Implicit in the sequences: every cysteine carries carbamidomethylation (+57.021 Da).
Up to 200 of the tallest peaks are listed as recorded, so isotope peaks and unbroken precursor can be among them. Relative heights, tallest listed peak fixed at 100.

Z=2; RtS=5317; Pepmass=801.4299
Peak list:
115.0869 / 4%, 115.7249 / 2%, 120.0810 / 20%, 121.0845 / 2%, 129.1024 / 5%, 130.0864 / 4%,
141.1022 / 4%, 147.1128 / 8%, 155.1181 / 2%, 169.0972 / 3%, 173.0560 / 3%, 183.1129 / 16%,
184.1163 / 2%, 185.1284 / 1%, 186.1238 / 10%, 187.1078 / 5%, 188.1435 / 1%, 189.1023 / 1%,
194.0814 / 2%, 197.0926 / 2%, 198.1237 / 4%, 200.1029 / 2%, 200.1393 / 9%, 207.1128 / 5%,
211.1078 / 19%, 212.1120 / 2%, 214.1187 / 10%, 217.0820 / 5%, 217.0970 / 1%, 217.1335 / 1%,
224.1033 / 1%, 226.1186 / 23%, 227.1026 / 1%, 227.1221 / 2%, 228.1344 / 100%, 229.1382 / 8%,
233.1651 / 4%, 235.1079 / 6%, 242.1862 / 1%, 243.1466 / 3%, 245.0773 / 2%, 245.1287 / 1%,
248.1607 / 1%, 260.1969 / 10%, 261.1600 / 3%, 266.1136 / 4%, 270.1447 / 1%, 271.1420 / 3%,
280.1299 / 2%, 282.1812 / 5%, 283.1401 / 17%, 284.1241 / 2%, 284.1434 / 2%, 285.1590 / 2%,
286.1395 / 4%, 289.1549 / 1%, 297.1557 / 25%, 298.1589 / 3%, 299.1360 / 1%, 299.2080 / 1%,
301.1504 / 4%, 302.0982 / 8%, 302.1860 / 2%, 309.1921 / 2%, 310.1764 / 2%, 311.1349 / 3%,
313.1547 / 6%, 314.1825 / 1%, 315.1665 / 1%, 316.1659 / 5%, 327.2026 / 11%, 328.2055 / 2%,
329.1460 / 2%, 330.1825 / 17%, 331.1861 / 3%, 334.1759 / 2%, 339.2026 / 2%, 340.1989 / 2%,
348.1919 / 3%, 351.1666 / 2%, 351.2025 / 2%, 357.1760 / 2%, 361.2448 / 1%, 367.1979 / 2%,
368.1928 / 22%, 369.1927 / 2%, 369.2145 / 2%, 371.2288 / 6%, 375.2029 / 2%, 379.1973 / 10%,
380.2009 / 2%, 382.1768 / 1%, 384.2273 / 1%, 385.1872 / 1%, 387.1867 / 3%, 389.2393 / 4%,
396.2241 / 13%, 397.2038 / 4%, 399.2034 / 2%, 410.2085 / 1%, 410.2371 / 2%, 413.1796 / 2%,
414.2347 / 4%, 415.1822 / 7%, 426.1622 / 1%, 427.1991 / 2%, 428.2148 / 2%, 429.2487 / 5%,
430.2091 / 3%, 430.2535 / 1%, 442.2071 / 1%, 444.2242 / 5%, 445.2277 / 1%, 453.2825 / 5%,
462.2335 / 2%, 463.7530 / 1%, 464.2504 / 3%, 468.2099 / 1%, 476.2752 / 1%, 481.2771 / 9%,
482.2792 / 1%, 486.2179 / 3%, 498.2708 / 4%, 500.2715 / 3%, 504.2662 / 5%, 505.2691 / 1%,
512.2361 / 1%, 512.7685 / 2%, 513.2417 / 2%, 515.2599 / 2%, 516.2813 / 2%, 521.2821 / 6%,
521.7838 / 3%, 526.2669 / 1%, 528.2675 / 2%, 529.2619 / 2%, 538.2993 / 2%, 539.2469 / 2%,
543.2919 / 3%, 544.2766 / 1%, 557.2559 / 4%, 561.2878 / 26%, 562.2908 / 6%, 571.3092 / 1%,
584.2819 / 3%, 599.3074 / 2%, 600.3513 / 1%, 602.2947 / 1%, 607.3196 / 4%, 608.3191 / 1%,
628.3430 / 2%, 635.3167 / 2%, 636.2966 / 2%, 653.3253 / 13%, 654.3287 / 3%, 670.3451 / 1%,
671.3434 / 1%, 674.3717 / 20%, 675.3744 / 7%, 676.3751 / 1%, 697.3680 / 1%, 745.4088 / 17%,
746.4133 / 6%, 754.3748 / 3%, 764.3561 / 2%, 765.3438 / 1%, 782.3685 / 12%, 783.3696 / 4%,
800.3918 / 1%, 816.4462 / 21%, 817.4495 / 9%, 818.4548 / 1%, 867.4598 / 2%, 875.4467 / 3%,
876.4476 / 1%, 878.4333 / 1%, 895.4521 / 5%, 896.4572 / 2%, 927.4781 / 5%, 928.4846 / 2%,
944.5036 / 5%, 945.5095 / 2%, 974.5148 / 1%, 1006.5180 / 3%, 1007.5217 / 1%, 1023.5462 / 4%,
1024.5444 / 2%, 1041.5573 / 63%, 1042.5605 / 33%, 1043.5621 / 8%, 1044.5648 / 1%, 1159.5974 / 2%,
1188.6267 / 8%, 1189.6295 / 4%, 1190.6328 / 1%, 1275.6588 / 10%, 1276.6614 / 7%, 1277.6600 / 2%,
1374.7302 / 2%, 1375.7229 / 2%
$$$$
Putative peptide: LNVSFPQAALGDEIK (0.99)
PTMs: none
Chemical formula: C72H116N18O23
Mass error: -0.5 ppm
Intensity explained: 61%
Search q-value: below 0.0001
Organism: Staphylococcus aureus
Measured neutral mass: 1600.845 Da
Matched peaks: y1 at 147.1128; y2 at 260.1969; y3 at 389.2393; y4 at 504.2662; y5 at 561.2878; y6 at 674.3717; y7 at 745.4088; y8 at 816.4462; y9 at 944.5036; y10²⁺ at 521.2821; y11 at 1188.6267; y12 at 1275.6588; y13 at 1374.7302; b2 at 228.1344; b3 at 327.2026; b4 at 414.2347; y1-H2O at 129.1024; y1-NH3 at 130.0864; y2-H2O at 242.1862; y3-H2O at 371.2288; y9-NH3 at 927.4781; y9-H2O²⁺ at 463.7530; y10-NH3²⁺ at 512.7685; b2-NH3 at 211.1078; b3-H2O at 309.1921; b3-NH3 at 310.1764; b4-H2O at 396.2241; b4-NH3 at 397.2038; b5-H2O at 543.2919; b5-NH3 at 544.2766; a2 at 200.1393; a3 at 299.2080; VS-H2O internal at 169.0972; GD internal at 173.0560; AL internal at 185.1284; NV-CO internal at 186.1238; VS internal at 187.1078; PQ-CO internal at 198.1237; QA internal at 200.1029; SF-CO internal at 207.1128; NV internal at 214.1187; SF-H2O internal at 217.0970; FP-CO internal at 217.1335; PQ internal at 226.1186; SF internal at 235.1079; DE internal at 245.0773; FP internal at 245.1287; QAA internal at 271.1420; NVS-H2O internal at 283.1401; LGD internal at 286.1395; PQA internal at 297.1557; NVS internal at 301.1504; GDE internal at 302.0982; VSF-H2O internal at 316.1659; VSF internal at 334.1759; ALGD internal at 357.1760; PQAA internal at 368.1928; QAAL internal at 384.2273; LGDE internal at 415.1822; FPQA internal at 444.2242; PQAAL internal at 481.2771; PQAALG internal at 538.2993; imm(F) at 120.0810; imm(F) M+1 at 121.0845; b2-NH3 M+1 at 212.1120; PQ internal M+1 at 227.1221; b2 M+1 at 229.1382; NVS-H2O internal M+1 at 284.1434; PQA internal M+1 at 298.1589; b3 M+1 at 328.2055; PQAA internal M+1 at 369.1927; FPQA internal M+1 at 445.2277; PQAAL internal M+1 at 482.2792; y4 M+1 at 505.2691; y10²⁺ M+1 at 521.7838; y5 M+1 at 562.2908; y6 M+1 at 675.3744; y6 M+2 at 676.3751; y7 M+1 at 746.4133; y8 M+1 at 817.4495; y8 M+2 at 818.4548; y9-NH3 M+1 at 928.4846; y9 M+1 at 945.5095; y11 M+1 at 1189.6295; y11 M+2 at 1190.6328; y12 M+1 at 1276.6614; y12 M+2 at 1277.6600; y13 M+1 at 1375.7229
Probably co-isolated: TDLINAVAEQADLTK (2+, m/z 801.42): b2 at 217.0820; y2 at 248.1607; y3 at 361.2448; y4 at 476.2752; y8 at 875.4467; y9 at 974.5148; y11 at 1159.5974

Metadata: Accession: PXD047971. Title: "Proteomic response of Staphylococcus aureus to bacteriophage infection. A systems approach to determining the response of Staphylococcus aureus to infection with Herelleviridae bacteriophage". This one is from Staphylococcus aureus. The study asks how a phage-resistant clinical Staphylococcus aureus strain of sequence type 239 responds to infection with a Herelleviridae phage. Exponential cultures were either infected with phage vB_SauM-515A1 at MOI 10 or left uninfected for 30 min, in three biological replicates, and analysed by proteomics alongside transcriptomics. Sample details: strain: SA191REV (sequence type 239); material: cells; medium: LB. enzyme=trypsin. Spectra were acquired on Q Exactive HF.